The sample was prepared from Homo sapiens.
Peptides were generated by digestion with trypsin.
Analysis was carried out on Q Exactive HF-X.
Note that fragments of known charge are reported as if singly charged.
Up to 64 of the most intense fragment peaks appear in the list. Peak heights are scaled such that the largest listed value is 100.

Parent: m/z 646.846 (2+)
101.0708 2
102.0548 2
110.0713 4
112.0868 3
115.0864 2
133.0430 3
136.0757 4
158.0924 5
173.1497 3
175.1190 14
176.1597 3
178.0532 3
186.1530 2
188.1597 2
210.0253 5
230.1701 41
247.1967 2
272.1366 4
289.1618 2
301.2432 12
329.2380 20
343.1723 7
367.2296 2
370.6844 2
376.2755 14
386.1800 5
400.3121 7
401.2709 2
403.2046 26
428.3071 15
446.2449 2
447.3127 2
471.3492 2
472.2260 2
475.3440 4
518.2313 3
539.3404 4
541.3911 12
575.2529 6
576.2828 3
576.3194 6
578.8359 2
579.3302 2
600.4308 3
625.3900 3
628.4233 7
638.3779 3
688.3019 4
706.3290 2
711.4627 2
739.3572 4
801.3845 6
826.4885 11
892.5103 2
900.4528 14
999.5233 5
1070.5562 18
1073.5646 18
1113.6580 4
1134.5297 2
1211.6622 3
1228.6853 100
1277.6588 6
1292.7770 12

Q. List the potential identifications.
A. [+229.1629]-VVLSM[+15.9949]DNNR, 99%

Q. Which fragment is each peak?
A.
mz,ion
175.1190,y1 +R
289.1618,y2 +N
403.2046,y3 +N
518.2313,y4 +D
329.2380,b1 +[+229.1629]-V
428.3071,b2 +V
541.3911,b3 +L
628.4233,b4 +S
158.0924,y1-NH3
272.1366,y2-NH3
386.1800,y3-NH3
688.3019,y6-CH4SO
801.3845,y7-CH4SO
900.4528,y8-CH4SO
711.4627,b5-CH4SO
826.4885,b6-CH4SO
301.2432,a1
400.3121,a2
600.4308,a4
112.0868,R-NH3 immonium
230.1701,cleaved tag

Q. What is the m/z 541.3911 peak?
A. At m/z 541.3911 the ion is b3, which denotes the first 3 residues (VVL), charge 1+.